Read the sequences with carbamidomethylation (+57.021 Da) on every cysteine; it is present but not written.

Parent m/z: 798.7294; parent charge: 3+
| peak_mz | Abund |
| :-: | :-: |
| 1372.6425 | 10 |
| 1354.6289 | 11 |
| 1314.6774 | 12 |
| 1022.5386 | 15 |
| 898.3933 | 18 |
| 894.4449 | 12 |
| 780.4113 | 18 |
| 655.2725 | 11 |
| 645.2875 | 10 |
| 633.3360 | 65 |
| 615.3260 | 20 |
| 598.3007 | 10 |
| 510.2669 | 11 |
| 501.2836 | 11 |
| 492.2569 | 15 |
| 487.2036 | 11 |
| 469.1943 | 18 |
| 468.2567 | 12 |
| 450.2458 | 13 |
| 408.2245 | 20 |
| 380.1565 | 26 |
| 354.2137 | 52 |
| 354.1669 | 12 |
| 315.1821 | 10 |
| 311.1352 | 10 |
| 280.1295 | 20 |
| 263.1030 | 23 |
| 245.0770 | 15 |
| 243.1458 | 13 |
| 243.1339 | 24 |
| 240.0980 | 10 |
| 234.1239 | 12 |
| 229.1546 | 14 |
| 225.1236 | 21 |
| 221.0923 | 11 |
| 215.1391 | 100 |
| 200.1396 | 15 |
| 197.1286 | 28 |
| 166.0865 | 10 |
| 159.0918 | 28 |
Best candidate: ELEDWKDANGTIKNFPGAKNF 90%
Formula: C108H160N28O34
Calculated mass: 2393.1652 Da
Share of listed intensity explained: 73%
Backbone bonds with an ion: 9 of 20
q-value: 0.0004
Neutral mass: 2393.166 Da
Peptide ends: one end was not made by the enzyme
Interpreted peaks:
- 166.0865: y1
- 280.1295: y2
- 408.2245: y3
- 633.3360: y6
- 780.4113: y7
- 894.4449: y8
- 1022.5386: y9
- 243.1339: b2
- 487.2036: b4
- 1372.6425: b12
- 263.1030: y2-NH3
- 225.1236: b2-H2O
- 354.1669: b3-H2O
- 469.1943: b4-H2O
- 655.2725: b5-H2O
- 898.3933: b7-H2O
- 1354.6289: b12-H2O
- 215.1391: a2
- 200.1396: internal-AK
- 243.1458: internal-KN
- 245.0770: internal-ED
- 315.1821: internal-WK
- 354.2137: internal-PGAK
- 468.2567: internal-PGAKN
- 159.0918: Imm-W

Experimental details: Species sampled: Caenorhabditis elegans. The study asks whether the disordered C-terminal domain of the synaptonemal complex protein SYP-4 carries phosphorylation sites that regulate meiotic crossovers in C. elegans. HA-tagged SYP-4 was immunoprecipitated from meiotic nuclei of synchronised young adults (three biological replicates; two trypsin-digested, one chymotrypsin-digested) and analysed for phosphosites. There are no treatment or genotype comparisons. Sample details: strain: syp-4::ha(ie29); gfp::cosa-1(meIs8); genotype: HA-tagged SYP-4, GFP-tagged COSA-1; material: meiotic nuclei from germline; time: young adult (48 hours after L1); medium: peptone-enriched nematode growth medium with E. coli OP50; treatment: bait: anti-HA antibody (SYP-4::HA); extract: anti-HA immunoprecipitation, in-gel digestion. Digestion: chymotrypsin.